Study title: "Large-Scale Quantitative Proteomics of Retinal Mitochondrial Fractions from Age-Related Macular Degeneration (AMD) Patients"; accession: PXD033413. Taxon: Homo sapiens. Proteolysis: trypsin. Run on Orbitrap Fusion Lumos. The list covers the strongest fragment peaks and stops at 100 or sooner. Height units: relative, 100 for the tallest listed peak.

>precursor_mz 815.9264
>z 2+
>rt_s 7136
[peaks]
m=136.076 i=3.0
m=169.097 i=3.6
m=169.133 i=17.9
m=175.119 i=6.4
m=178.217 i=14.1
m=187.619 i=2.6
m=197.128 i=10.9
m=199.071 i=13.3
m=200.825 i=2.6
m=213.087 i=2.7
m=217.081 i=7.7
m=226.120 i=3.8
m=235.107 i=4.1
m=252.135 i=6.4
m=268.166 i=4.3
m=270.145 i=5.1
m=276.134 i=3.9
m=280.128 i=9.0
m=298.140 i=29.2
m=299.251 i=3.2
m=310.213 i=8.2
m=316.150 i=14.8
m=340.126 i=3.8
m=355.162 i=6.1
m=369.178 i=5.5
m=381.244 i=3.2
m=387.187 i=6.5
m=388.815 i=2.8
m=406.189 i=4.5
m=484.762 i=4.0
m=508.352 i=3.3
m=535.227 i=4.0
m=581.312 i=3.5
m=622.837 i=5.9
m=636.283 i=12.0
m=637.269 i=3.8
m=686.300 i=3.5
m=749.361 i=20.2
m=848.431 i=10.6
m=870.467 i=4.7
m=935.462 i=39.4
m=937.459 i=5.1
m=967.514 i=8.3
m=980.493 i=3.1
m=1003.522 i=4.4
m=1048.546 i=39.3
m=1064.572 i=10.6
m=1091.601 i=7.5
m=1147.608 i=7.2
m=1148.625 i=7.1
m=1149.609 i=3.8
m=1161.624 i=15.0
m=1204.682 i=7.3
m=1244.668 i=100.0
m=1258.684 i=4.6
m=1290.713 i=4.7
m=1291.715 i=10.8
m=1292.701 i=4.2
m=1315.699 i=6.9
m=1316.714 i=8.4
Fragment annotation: y1 175.119, y3 406.189, y4 535.227, y5 636.283, y6 749.361, y7 848.431, y8 935.462, y9 1048.546, y10 1147.608, y11 1244.668, y11²⁺ 622.837, y12 1315.699, b2 217.081, b3 316.150, b4 387.187, b2-H2O 199.071, b3-H2O 298.140, b4-H2O 369.178, int AP 169.097, int PV-CO 169.133, int PV 197.128, int VAP 268.166, int PVL 310.213
Suggested sequence: ESVAPVLSVLTEC[Carbamidomethyl]AR - confident, 99%
Mods: carbamidomethylation on C13; Chemical formula: C69H119N19O24S; Matched intensity: 65%; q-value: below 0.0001; Protein's organism: Homo sapiens; Order not fixed by the main ion series: E1-S2, C13-A14
Probably mixed in: EAFQPQEPDFPPPPPDLEQLR (3+), giving y7 870.467, y8 967.514, y9 1064.572, y10 1161.624, y11 1258.684